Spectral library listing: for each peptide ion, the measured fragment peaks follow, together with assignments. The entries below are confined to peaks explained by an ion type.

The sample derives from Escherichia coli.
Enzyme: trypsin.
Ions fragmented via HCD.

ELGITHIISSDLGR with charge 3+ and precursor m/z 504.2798
143.118:3488 LG-CO internal
158.093:580 y1-NH3
171.113:526 LG internal
173.129:314 IS-CO internal
175.119:2176 y1
201.124:367 IS internal
211.119:579 TH-CO internal
215.115:484 y2-NH3
215.138:5537 a2
221.103:407 TH-H2O internal
223.155:1451 HI-CO internal
225.123:2398 b2-H2O
232.140:1670 y2
239.113:6337 TH internal
243.133:313 b2
251.150:1199 HI internal
290.097:484 SSD internal
328.201:328 y3-NH3
345.224:8075 y3
352.198:3501 ITH internal
409.220:1846 GITH internal
460.254:1803 y4
465.284:352 ITHI internal
496.275:431 b5-H2O
499.274:1836 y9²⁺
547.283:2298 y5
549.798:1423 y10²⁺
616.310:458 y6-H2O
633.334:2479 b6-H2O
634.316:7890 y6
634.848:1173 y12²⁺
729.382:409 y7-H2O
746.414:1269 b7-H2O
747.400:9999 y7
860.484:7670 y8
997.531:1379 y9
Posterior probability: 0.99

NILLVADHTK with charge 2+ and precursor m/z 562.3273
129.102:2744 y1-H2O
147.113:879 y1
200.139:9999 a2
228.134:5004 b2
341.219:1578 b3
367.207:1022 y3-H2O
385.218:1416 y3
571.280:1556 y5
670.350:2986 y6
783.430:3471 y7
896.512:3745 y8
Posterior probability: 0.99

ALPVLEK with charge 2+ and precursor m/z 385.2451
129.102:2079 y1-H2O
130.086:1667 y1-NH3
147.113:3200 y1
157.134:9999 a2
169.134:6137 PV-CO internal
185.128:1278 b2
197.128:5956 PV internal
215.139:1383 LE-CO internal
243.133:1049 LE internal
258.144:2069 y2-H2O
276.154:2394 y2
293.184:4130 y5²⁺
310.213:2759 LPV internal
389.239:5073 y3
439.253:1798 PVLE internal
488.307:2976 y4
585.361:6210 y5
Posterior probability: 0.99